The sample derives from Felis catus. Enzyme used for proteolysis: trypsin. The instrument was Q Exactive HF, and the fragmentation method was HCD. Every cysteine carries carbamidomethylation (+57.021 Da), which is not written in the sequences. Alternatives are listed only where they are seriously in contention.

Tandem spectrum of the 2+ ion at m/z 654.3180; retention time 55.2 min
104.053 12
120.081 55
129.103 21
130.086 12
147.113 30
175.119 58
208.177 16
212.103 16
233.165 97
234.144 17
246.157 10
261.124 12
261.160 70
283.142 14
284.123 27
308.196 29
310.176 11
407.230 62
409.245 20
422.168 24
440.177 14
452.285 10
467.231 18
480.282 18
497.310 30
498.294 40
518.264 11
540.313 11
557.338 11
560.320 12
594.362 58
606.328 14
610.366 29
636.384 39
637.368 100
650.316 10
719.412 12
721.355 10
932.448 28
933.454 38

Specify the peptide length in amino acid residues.
Peptide length = 12 residues.

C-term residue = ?
K (lysine).

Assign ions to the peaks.
147.113: y1, 310.176: y2, 407.230: y3, 606.328: y5, 719.412: y6, 284.123: b3, 129.103: y1-H2O, 130.086: y1-NH3, 518.264: y4-NH3, 440.177: b5-H2O, 104.053: M immonium

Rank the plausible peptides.
1. [-17.0265]-QATSSMLAQPYK - 0.99